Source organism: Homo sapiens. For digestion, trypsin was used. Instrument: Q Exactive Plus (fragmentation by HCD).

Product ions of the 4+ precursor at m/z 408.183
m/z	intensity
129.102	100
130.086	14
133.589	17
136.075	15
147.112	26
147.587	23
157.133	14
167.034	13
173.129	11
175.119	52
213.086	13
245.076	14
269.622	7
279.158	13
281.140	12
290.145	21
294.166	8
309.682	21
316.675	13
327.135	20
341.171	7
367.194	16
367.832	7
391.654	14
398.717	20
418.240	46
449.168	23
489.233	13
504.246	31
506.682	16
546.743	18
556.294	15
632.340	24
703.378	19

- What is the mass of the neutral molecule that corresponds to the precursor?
  1628.703 Da [(m/z − 1.00728) × 4].

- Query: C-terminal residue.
  That is arginine (R).

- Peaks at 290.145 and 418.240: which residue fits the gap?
  Delta = 128.095; match: lysine (K) (residue mass 128.095).

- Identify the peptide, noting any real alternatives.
  - RHDEDEDDSLKDR (confidence 99%)

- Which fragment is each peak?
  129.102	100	?
130.086	14	?
133.589	17	?
136.075	15	?
147.112	26	?
147.587	23	b2^2+
157.133	14	?
167.034	13	?
173.129	11	?
175.119	52	y1
213.086	13	?
245.076	14	int. DE
269.622	7	b4^2+
279.158	13	?
281.140	12	?
290.145	21	y2
294.166	8	b2
309.682	21	y5^2+
316.675	13	?
327.135	20	b5^2+
341.171	7	?
367.194	16	y6^2+
367.832	7	?
391.654	14	b6^2+
398.717	20	?
418.240	46	y3
449.168	23	b7^2+
489.233	13	y8^2+
504.246	31	?
506.682	16	b8^2+
546.743	18	y9^2+
556.294	15	?
632.340	24	?
703.378	19	?

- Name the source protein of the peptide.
  Protein furry homolog-like (FRYL, O94915), residues 1329 to 1341.

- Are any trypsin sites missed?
  2 skipped, after R1 and K11.

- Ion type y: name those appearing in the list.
  y1, y2, y3, y5, y6, y8 and y9.

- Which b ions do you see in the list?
  b2, b4, b5, b6, b7 and b8.